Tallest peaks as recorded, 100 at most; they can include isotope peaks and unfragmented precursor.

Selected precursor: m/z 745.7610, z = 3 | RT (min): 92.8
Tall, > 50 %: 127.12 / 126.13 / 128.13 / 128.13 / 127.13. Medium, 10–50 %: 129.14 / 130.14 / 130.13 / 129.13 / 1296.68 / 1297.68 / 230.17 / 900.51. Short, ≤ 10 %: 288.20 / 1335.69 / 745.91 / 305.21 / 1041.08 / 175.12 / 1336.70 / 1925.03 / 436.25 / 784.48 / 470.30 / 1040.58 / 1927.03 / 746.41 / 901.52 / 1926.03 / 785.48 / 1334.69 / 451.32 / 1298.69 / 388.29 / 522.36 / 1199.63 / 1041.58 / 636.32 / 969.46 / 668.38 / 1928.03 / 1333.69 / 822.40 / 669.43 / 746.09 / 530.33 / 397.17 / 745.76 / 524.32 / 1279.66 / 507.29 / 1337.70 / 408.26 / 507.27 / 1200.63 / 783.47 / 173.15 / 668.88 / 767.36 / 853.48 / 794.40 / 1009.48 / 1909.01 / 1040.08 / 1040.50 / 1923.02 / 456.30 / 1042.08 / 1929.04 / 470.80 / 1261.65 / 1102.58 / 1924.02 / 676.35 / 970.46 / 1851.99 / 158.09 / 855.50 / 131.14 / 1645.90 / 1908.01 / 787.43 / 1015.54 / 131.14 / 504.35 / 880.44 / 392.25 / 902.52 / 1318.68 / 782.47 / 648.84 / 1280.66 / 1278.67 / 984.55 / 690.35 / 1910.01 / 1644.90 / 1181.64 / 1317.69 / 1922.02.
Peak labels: 127.12 tag reporter | 126.13 tag reporter | 128.13 tag reporter | 128.13 tag reporter | 127.13 tag reporter | 129.14 tag reporter | 130.14 tag reporter | 130.13 tag reporter | 129.13 tag reporter | 1296.68 y11 | 1297.68 y11+i | 900.51 y7 | 288.20 y2 | 305.21 intact tag | 175.12 y1 | 436.25 b1 | 470.30 b3^2 | 901.52 y7+i | 1298.69 y11+2i | 1199.63 y10 | 668.38 b7^2 | 746.09 prec^3+i | 530.33 y4 | 397.17 int PPSD | 745.76 prec^3 | 1279.66 y11-NH3 | 507.29 b2 | 408.26 a1 | 1200.63 y10+i | 668.88 b7^2+i | 853.48 b10^2 | 470.80 b3^2+i | 1102.58 y9 | 158.09 y1-NH3 | 131.14 tag reporter | 787.43 y6 | 1015.54 y8 | 131.14 tag reporter | 902.52 y7+2i | 648.84 y11^2 | 1280.66 y11-NH3+i | 1278.67 y11-H2O
Candidate sequences: {"(tmtpro)-MAK(tmtpro)PPSDIQEIELR": 0.99}
Elemental formula: C86[13C]14H169N21[15N]4O29S
Mass error: +1.0 ppm
Explained intensity: 79%
Bonds covered: 11 of 13
Organism: Homo sapiens
Observed mass: 2234.261 Da
Order not shown by the fragments: Q9-E10, I11-E12
Probable co-eluting peptide: (tmtpro)-SDEWFAK(tmtpro) (2+), giving 451.32 y1 | 507.27 b2 | 522.36 y2 | 636.32 b3 | 669.43 y3 | 822.40 b4 | 855.50 y4 | 969.46 b5 | 984.55 y5 | 1040.50 b6

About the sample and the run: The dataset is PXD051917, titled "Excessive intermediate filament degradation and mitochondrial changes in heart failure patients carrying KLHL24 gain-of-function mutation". Source species: Homo sapiens. Proteolysis: trypsin. Fragmentation: HCD; instrument: Orbitrap Exploris 480.